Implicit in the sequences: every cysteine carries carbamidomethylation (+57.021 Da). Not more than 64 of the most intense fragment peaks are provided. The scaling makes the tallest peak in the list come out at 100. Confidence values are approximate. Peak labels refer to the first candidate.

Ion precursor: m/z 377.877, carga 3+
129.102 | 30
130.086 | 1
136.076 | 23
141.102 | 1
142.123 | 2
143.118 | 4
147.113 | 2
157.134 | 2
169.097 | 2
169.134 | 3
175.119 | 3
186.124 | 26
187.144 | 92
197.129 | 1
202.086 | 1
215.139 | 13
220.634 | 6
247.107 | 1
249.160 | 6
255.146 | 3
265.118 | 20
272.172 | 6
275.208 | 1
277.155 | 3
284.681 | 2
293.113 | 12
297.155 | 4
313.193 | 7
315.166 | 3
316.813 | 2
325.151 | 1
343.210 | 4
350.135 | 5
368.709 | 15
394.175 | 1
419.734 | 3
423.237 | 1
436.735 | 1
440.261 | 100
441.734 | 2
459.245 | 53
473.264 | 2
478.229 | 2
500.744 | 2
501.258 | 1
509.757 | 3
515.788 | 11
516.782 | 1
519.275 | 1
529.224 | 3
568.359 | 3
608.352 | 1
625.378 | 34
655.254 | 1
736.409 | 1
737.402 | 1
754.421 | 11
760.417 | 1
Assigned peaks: 175.119: y1 +R, 272.172: y2 +P, 343.210: y3 +A, 440.261: y4 +P, 220.634: y4++, 568.359: y5 +K, 284.681: y5++, 625.378: y6 +G, 313.193: y6++, 754.421: y7 +E, 459.245: y8++ +Y, 515.788: y9++ +L, 215.139: b2 +TL, 255.146: y2-NH3, 423.237: y4-NH3, 608.352: y6-NH3, 736.409: y7-H2O, 368.709: y7-H2O++, 197.129: b2-H2O, 187.144: a2, 141.102: PA-CO internal, 169.097: PA internal, 186.124: GK internal, 249.160: LY-CO internal, 265.118: YE-CO internal, 277.155: LY internal, 293.113: YE internal, 297.155: EGK-H2O internal, 315.166: EGK internal, 350.135: YEG internal, 478.229: YEGK internal, 136.076: immonium Y
Peptide: TLYEGKPAPR (99%)
Modifications: none
Molecular formula: C51H82N14O15
Calculated mass: 1130.6084 Da
Share of listed intensity explained: 87%
Precursor neutral mass: 1130.609 Da
Order not shown by the fragments: none

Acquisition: Experimental condition: run type: standard. Ion dissociation was performed by HCD. These are synthetic peptides, not a digest.